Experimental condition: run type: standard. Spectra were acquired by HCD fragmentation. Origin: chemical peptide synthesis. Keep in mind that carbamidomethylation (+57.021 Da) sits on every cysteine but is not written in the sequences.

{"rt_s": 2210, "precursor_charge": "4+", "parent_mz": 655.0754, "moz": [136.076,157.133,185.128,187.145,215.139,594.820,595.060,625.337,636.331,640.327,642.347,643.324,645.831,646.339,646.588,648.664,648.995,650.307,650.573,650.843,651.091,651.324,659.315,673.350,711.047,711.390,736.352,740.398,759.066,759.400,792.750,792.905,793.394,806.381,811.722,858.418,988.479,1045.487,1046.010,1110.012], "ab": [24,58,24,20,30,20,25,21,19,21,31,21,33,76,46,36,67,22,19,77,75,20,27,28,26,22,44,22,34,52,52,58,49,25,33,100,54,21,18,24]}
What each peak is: y12++ 736.352 | y13++ 792.905 | y14++ 858.418 | y16++ 988.479 | y16+++ 659.315 | y17++ 1045.487 | y18++ 1110.012 | y20+++ 811.722 | b2 185.128 | b6 642.347 | a2 157.133 | prec-H2O++++ 650.573 | immonium Y 136.076
ID: AITLENPYMLNEEETTEHQKVK, 90%
PTMs: none; Formula: C113H181N29O40S; Monoisotopic mass: 2616.2741 Da; Precursor error: -0.6 ppm; Explained intensity: 35%; Residues whose order the peaks leave open: A1-I2, T3-L4, P7-Y8, N11-K22